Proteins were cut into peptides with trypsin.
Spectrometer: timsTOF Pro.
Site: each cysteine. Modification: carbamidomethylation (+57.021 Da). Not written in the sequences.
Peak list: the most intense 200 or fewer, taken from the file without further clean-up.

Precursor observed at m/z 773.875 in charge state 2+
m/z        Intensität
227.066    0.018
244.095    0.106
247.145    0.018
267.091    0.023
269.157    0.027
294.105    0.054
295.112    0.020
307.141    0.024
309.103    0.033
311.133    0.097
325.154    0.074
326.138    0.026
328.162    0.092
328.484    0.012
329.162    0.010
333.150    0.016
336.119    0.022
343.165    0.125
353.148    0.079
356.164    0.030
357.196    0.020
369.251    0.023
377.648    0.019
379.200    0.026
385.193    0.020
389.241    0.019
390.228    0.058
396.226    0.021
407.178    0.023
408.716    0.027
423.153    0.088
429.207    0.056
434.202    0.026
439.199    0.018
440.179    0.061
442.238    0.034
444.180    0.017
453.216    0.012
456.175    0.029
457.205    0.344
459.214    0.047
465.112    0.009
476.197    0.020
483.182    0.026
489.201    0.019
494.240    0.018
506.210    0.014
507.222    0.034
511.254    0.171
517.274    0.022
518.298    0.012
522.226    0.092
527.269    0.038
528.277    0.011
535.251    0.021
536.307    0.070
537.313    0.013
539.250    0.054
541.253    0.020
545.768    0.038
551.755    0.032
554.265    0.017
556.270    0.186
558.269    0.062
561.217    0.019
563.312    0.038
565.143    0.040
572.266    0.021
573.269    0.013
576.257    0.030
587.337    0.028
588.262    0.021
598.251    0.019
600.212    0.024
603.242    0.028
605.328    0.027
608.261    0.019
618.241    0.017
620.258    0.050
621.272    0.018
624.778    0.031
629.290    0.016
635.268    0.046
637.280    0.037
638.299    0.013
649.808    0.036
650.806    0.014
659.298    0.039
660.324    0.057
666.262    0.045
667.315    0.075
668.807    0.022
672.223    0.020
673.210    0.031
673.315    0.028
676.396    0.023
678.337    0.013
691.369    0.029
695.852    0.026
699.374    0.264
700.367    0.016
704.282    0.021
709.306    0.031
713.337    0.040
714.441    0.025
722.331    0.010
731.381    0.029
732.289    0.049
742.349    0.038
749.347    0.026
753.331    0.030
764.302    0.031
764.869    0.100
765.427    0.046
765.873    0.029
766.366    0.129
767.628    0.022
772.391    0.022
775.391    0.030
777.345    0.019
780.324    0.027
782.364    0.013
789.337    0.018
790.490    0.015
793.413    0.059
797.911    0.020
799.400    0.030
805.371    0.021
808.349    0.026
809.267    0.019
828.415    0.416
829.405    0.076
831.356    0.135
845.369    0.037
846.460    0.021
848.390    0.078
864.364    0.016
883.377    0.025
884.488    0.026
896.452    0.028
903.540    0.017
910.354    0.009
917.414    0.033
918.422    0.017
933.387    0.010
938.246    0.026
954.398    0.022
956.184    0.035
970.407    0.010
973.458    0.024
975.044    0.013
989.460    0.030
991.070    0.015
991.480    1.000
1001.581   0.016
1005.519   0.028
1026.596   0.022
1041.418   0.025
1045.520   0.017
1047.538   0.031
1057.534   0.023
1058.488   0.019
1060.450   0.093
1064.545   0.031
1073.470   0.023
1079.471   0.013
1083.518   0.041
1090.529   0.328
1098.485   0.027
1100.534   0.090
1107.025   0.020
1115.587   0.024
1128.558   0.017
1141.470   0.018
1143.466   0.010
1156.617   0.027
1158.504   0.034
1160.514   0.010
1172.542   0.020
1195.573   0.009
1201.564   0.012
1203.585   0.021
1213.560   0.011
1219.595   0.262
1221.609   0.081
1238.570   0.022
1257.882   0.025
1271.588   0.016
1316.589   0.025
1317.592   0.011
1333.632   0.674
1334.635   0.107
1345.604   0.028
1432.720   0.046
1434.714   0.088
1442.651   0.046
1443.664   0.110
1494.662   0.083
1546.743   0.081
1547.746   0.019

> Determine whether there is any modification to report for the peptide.
No modification to report.

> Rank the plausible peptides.
NVNEVYEYFLEK
Certainty: firm

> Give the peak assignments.
244.095: int(NE), 311.133: b3-NH3+, 328.162: b3+, 329.162: b3+ M+1, 389.241: y3+, 429.207: a4+, 439.199: b4-H2O+, 440.179: b4-NH3+, 456.175: int(YEY), 457.205: b4+, 518.298: y4-H2O+, 528.277: a5+, 536.307: y4+, 537.313: y4+ M+1, 539.250: b5-NH3+, 545.768: y8++, 556.270: b5+, 603.242: int(YEYF), 667.315: y10++, 699.374: y5+, 764.869: prec-H2O++, 828.415: y6+, 831.356: b7-NH3+, 848.390: b7+, 973.458: y7-H2O+, 991.480: y7+, 1090.529: y8+, 1141.470: b9-NH3+, 1158.504: b9+, 1201.564: y9-H2O+, 1219.595: y9+, 1271.588: b10+, 1316.589: y10-NH3+, 1317.592: y10-NH3+ M+1, 1333.632: y10+, 1334.635: y10+ M+1, 1432.720: y11+, 1546.743: prec+, 1547.746: prec+ M+1

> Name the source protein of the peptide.
Aspartate aminotransferase family protein (BKM63_15105, A0A1J7CN00), residues 290 to 301.

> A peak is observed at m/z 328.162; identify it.
That peak, m/z 328.162, is b3+: the first 3 residues (NVN), charge 1+.

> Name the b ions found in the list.
b3, b4, b5, b7, b9 and b10.

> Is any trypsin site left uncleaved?
There are none.